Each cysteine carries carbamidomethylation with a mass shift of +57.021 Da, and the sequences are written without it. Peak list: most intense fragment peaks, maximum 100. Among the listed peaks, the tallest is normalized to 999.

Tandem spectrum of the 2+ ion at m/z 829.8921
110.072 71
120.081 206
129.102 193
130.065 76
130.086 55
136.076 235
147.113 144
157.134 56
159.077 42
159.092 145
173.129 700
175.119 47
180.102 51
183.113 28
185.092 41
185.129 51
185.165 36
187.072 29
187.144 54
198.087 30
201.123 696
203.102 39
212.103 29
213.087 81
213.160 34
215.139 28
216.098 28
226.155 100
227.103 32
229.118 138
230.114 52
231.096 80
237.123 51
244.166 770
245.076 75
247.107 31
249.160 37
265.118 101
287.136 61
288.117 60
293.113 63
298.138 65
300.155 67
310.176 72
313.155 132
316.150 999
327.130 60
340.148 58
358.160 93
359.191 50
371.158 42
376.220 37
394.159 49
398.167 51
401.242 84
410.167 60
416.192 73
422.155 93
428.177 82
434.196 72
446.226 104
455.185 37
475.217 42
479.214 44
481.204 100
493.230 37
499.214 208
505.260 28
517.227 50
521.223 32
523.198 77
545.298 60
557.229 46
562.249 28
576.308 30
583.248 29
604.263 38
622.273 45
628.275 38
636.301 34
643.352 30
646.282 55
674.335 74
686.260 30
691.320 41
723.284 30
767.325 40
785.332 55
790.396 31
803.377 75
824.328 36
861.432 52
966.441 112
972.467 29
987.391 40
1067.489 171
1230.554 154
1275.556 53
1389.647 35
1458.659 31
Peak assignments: 129.102 is y1-18, 130.086 is y1-17, 136.076 is imm Y, 147.113 is y1, 173.129 is a2, 183.113 is b2-18, 185.092 is int DP-28, 201.123 is b2, 213.087 is int DP, 226.155 is y2-18, 229.118 is int LD, 237.123 is int YT-28, 244.166 is y2, 247.107 is int YT-18, 265.118 is int YT, 293.113 is int YE, 298.138 is b3-18, 316.150 is b3, 340.148 is int EEV-18, 358.160 is int EEV, 359.191 is y3, 394.159 is int TYE, 422.155 is int YEE, 446.226 is y4, 493.230 is int DIYT, 521.223 is int YEEV, 545.298 is y5, 674.335 is y6, 803.377 is y7, 966.441 is y8, 1067.489 is y9, 1230.554 is y10, 1458.659 is y12
Top candidate: SLDIYTYEEVSDPK [0.99]
Elemental formula: C74H111N15O28
Theoretical neutral mass: 1657.7723 Da
Share of listed intensity explained: 60%
From protein: Acetyl-CoA carboxylase isoform X1 (LOC118280471, A0A9R0E1S2)
Protein's organism: Spodoptera frugiperda
Neutral mass: 1657.770 Da
Termini: one end was not made by the enzyme
Order taken from the database: S1-L2

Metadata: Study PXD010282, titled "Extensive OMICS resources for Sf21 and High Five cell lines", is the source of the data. The study's record names Spodoptera frugiperda and Trichoplusia ni. The digestion used trypsin. Multiply charged fragments may be listed at their singly charged m/z, since the data were charge-deconvoluted.